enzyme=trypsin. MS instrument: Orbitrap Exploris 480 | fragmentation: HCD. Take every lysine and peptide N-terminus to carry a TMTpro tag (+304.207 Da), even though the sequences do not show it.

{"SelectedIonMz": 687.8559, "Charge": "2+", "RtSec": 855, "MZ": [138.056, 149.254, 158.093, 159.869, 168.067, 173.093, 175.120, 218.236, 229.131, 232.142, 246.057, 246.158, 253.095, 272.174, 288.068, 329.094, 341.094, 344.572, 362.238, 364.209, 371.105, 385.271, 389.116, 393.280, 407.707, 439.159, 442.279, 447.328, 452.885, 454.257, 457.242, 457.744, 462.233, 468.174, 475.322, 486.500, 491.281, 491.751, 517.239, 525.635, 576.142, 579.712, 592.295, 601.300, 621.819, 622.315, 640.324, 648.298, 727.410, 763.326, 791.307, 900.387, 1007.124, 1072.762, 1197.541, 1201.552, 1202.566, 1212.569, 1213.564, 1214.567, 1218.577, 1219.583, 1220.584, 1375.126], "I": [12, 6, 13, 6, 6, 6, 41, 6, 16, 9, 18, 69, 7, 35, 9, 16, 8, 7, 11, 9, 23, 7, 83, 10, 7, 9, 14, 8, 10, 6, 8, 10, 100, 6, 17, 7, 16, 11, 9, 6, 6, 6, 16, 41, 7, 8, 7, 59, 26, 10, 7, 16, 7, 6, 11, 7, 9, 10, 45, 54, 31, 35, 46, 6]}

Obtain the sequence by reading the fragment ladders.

With m/z 687.8559 and charge 2+, the precursor has a neutral mass of 1373.697 Da.

We read the y series from the C-terminus, starting from water plus a proton (19.018):
y1 175.120: +156.102 = R
y2 246.158: +71.038 = A
y4 462.233: +216.075 = tentatively C + L/I, or D + T, or E + S, order unknown
y? 648.298: +186.065 = tentatively W, or A + D, or E + G, order unknown
y? 763.326: +115.028 = D
y? 900.387: +137.061 = H
Gap between the last y ion and the whole peptide (MH+): 474.32 = tentatively A + V, or G + L/I, after taking off the terminal +304.21, order unknown

The b ladder begins at 1.007 (a proton) and is read from the N-terminus:
b1 362.238: +361.231 = G with the terminal +304.21
b2 475.322: +113.084 = L/I
b4 727.410: +252.088 = tentatively D + H, order unknown

These singly charged ions give only part of the sequence: GLHD<gap 186.065><gap 216.075>AR. Mass does not tell L from I, so L stands for either.

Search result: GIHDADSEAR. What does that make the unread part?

Gap 186.065 -> AD (186.064)
Gap 216.075 -> SE (216.075)
Total: 1373.686 Da calculated, 1373.697 Da from the precursor.

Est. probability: 0.99
Annotation:
175.120 → y1 +R
246.158 → y2 +A
462.233 → y4 +SE
648.298 → y6 +AD
763.326 → y7 +D
900.387 → y8 +H
362.238 → b1 +G
475.322 → b2 +I
727.410 → b4 +HD
457.242 → b6²⁺ +AD
158.093 → y1-NH3
229.131 → y2-NH3
491.751 → b7-H2O²⁺
447.328 → a2
439.159 → int(HDAD)